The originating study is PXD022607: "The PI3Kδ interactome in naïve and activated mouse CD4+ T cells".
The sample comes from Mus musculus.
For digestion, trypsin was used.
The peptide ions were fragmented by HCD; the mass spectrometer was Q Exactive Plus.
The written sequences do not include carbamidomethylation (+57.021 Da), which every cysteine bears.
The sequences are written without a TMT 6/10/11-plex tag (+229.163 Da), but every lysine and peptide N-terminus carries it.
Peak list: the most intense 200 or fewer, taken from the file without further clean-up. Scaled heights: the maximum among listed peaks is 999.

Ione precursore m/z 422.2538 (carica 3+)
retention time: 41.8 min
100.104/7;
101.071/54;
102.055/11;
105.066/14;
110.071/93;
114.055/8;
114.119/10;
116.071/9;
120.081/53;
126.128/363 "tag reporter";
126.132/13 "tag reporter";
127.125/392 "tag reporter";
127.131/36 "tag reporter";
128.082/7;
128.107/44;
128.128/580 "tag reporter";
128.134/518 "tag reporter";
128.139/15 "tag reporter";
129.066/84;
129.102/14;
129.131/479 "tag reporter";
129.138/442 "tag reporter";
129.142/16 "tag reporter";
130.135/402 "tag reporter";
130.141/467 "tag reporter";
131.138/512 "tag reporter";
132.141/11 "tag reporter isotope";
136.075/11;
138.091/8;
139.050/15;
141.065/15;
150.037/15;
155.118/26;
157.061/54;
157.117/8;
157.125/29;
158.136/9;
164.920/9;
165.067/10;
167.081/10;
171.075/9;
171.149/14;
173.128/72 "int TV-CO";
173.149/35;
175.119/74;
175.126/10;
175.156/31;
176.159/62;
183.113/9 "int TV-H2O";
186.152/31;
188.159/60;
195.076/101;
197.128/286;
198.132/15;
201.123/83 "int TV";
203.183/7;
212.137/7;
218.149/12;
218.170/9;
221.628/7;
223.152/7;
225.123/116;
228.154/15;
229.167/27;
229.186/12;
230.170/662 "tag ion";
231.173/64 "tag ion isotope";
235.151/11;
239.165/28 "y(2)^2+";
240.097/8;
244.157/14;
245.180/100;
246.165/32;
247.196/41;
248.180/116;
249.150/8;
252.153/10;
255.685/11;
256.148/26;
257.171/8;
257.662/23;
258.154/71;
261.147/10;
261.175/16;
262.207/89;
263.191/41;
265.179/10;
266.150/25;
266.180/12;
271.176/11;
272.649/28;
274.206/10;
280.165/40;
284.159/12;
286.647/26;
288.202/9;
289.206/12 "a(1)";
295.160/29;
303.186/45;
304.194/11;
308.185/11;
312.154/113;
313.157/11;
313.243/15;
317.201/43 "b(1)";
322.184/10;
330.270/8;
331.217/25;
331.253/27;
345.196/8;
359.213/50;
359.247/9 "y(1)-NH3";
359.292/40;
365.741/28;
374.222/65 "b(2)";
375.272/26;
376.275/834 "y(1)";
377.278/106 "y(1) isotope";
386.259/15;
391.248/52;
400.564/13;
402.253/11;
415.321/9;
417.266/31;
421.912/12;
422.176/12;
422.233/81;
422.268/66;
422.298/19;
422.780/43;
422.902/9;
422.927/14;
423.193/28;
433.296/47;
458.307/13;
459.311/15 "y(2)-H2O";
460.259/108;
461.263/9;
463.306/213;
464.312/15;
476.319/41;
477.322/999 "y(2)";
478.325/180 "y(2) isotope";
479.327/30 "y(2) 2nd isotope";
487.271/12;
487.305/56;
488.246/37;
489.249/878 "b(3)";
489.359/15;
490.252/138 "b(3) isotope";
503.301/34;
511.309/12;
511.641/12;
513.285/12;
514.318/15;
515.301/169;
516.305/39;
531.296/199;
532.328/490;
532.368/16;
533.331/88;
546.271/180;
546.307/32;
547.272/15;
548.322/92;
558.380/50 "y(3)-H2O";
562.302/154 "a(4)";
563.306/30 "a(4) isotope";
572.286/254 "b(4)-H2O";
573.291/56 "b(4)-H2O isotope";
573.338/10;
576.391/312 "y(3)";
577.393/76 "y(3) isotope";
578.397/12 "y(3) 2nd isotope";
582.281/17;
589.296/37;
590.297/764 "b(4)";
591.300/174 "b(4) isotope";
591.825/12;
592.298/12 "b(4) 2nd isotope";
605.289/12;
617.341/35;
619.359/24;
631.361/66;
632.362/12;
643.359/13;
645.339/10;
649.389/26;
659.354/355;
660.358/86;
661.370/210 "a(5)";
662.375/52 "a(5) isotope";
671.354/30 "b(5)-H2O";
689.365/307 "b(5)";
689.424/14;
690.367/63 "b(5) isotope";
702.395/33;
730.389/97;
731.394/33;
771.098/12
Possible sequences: {"SGDTVVTK": "99%"}
Mods: only the fixed ones
Calculated monoisotopic mass: 1263.7440 Da
Share of listed intensity explained: 64%
From protein: WD repeat-containing protein 11 (Wdr11, Q8K1X1)